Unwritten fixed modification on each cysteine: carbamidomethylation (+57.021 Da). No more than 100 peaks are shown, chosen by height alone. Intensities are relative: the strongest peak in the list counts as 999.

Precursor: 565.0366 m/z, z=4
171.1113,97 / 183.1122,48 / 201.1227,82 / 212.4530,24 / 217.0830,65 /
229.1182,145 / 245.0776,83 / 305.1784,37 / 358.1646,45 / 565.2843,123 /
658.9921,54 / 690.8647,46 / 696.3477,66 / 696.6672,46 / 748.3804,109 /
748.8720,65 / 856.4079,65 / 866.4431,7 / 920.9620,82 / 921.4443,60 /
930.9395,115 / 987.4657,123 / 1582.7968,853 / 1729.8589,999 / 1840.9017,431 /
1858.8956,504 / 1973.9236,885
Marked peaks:
305.1784: y3 +TGK
690.8647: y12^2
748.3804: y13^2 +D
1582.7968: y14 +S
1729.8589: y15 +F
1858.8956: y16 +E
1973.9236: y17 +D
987.4657: y17^2
696.3477: y18^3 +L
171.1113: b2 +AV
201.1227: y4-NH3^2
1840.9017: y16-H2O
920.9620: y16-H2O^2
921.4443: y16-NH3^2
217.0830: internal-DE-CO
229.1182: internal-LD
245.0776: internal-DE
ID: AVLDEFSDDEEKKGYLLTGK (90%)
Modifications: none; Chemical formula: C100H157N23O36; Intensity explained: 89%; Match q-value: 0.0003; Measured neutral mass: 2256.117 Da

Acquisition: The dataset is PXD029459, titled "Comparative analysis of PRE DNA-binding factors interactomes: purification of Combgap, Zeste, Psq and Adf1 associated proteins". The analysed material came from Drosophila melanogaster. Recorded for this sample: strain: S2 cells; material: nuclear extract; extract: immunoprecipitation eluate. The digestion used trypsin. Measurements were performed with Orbitrap Fusion Lumos as the instrument.